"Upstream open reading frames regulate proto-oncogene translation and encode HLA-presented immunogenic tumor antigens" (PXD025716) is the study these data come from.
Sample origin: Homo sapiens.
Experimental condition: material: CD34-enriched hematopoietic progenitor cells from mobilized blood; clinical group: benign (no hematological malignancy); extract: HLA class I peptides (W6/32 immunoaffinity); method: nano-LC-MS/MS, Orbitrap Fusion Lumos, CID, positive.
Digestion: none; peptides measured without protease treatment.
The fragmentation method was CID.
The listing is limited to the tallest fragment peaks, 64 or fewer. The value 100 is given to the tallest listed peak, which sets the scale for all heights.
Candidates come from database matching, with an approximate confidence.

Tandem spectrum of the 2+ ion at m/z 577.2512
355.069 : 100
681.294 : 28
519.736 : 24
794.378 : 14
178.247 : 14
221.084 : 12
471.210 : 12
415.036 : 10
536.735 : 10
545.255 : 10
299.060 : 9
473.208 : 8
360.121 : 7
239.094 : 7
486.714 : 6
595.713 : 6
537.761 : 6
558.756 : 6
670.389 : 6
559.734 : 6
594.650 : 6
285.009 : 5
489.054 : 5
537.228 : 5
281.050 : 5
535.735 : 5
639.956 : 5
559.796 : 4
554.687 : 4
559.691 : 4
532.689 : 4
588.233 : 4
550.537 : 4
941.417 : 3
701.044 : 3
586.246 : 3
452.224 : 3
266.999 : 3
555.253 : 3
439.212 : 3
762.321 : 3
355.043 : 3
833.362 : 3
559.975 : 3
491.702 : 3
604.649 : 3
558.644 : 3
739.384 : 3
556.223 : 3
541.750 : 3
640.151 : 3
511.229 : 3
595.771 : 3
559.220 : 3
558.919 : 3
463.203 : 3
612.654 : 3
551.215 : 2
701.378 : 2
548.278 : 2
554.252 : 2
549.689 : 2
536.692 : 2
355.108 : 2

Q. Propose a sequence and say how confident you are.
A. DPM(+15.99)IDNNRY
How sure: 99%

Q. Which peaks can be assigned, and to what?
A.
ion	m/z
b(3)	360.121
y(7)-CH4SO^2	439.212
y(3)	452.224
y(7)^2	471.210
b(4)	473.208
b(8)^2	486.714
y(8)-NH3^2	511.229
y(8)^2	519.736
p-CH4SO^2	545.255
b(5)	588.233
y(5)	681.294
y(6)	794.378
y(7)	941.417